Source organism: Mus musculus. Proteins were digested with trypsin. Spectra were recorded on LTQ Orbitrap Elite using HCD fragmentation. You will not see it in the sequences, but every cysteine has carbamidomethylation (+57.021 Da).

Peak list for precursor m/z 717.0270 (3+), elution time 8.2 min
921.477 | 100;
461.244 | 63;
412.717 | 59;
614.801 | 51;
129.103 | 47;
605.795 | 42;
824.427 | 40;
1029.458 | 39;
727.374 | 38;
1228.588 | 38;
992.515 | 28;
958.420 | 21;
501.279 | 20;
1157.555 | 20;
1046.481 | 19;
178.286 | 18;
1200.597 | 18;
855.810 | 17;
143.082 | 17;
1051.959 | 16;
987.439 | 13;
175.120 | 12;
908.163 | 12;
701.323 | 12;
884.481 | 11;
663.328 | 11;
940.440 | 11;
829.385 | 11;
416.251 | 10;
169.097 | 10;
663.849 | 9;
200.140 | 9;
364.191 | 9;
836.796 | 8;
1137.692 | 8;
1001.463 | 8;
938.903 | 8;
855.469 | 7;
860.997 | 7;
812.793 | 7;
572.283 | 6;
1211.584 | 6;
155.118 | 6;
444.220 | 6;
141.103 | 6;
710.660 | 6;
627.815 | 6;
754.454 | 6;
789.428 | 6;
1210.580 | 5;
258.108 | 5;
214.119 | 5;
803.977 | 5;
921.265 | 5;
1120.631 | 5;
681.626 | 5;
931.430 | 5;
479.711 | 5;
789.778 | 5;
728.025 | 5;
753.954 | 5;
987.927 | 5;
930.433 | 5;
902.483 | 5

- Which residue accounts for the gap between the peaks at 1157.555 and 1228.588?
  Peak-to-peak difference 71.033; matches alanine (A), residue mass 71.037.

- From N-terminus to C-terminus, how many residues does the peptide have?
  It has 20 residues.

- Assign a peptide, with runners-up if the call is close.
  SRAEQEQEAKAPPPEPGATR (confident, 99%)

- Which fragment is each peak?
  175.120: y1; 501.279: y5; 727.374: y7; 364.191: y7++; 824.427: y8; 412.717: y8++; 921.477: y9; 461.244: y9++; 992.515: y10; 444.220: b4; 572.283: b5; 701.323: b6; 829.385: b7; 958.420: b8; 479.711: b8++; 1029.458: b9; 1157.555: b10; 1228.588: b11; 614.801: b11++; 663.328: b12++; 1210.580: b11-H2O; 605.795: b11-H2O++; 930.433: a8; 1001.463: a9; 1200.597: a11; 141.103: internal AP-CO; 169.097: internal AP; 200.140: internal AK; 258.108: internal EQ; 931.430: a8 M+1; 1211.584: b11-H2O M+1

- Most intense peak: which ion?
  m/z 921.477 is y9: the last 9 residues (PPPEPGATR), charge 1+.

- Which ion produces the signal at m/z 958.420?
  m/z 958.420 corresponds to b8, i.e. the first 8 residues (SRAEQEQE), charge 1+.

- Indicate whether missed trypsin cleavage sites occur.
  After R2 and K10; 2 in total.